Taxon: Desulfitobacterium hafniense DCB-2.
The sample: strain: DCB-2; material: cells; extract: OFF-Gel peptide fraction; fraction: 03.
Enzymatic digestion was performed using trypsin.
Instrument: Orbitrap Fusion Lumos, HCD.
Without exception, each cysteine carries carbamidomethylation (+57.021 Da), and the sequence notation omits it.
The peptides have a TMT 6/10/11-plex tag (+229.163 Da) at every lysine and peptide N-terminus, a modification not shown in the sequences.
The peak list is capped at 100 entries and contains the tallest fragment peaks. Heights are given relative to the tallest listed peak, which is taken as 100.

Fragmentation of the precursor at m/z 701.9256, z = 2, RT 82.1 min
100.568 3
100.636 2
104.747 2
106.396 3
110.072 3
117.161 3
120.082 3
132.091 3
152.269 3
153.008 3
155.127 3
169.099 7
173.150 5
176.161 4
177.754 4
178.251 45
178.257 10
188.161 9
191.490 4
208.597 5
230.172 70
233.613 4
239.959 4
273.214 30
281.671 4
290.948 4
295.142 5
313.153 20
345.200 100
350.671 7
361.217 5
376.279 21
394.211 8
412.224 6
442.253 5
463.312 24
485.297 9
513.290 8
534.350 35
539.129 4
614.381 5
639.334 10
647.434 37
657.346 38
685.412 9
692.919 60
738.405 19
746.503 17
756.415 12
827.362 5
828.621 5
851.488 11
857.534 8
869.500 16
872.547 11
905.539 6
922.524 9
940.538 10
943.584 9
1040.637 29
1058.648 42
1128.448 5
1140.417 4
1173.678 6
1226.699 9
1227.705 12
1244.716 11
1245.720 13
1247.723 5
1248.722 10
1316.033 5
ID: not identified